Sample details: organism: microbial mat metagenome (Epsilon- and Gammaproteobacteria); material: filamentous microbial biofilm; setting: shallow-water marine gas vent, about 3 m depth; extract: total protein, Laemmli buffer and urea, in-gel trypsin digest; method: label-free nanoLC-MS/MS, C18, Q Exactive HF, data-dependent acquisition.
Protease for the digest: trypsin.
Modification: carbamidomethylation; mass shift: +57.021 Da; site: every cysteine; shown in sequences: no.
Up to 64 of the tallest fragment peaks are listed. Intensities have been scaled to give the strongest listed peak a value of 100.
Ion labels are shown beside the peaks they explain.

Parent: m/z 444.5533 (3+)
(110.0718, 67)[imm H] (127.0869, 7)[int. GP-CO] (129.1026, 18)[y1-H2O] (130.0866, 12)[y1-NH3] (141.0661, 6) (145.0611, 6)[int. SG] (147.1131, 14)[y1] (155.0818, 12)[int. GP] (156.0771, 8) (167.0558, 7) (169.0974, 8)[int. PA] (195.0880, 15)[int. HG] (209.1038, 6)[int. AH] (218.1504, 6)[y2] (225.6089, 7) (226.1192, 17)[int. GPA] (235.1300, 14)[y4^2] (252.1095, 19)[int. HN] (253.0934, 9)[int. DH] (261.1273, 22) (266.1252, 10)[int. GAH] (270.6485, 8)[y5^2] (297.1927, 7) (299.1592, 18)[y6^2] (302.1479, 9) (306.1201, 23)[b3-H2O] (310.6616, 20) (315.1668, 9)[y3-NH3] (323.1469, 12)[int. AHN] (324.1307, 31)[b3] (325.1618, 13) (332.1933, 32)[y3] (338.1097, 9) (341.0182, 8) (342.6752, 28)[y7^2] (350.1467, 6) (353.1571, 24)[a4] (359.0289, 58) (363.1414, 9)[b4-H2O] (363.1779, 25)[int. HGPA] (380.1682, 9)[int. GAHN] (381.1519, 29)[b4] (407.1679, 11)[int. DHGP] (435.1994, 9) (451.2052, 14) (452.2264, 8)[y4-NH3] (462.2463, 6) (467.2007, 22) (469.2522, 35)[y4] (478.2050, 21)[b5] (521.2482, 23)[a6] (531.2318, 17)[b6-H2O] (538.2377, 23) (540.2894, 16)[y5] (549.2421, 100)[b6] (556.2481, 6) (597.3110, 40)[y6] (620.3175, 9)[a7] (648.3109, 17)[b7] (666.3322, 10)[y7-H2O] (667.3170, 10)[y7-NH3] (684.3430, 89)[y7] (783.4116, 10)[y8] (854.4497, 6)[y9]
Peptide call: ADHGPAVSGAHNAK (high, 99%)
Molecular formula: C55H86N20O19
Monoisotopic mass: 1330.6378 Da
Precursor mass error: +0.2 ppm
Bond coverage: 11 of 13
Neutral mass: 1330.638 Da